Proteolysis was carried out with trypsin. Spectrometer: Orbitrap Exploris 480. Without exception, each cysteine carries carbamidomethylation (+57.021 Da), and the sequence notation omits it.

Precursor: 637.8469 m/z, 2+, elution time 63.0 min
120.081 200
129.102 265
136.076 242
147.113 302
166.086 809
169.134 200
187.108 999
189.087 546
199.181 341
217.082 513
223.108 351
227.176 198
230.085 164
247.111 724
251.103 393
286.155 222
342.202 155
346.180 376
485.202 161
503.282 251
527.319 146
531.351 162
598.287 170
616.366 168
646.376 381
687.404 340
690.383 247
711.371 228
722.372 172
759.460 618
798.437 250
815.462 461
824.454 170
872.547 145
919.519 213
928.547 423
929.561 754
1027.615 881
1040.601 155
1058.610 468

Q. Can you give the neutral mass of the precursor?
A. Applying (m/z − 1.00728) × 2 yields 1273.679 Da.

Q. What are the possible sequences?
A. SEEGLLDTLAVK 0.99

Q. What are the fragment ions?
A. 129.102 -> y1-H2O, 147.113 -> y1, 189.087 -> a2, 217.082 -> b2, 342.202 -> int LLD, 531.351 -> y5, 646.376 -> y6, 759.460 -> y7, 872.547 -> y8, 929.561 -> y9, 1040.601 -> y10-H2O, 1058.610 -> y10

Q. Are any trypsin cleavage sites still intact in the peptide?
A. Missed sites: 0.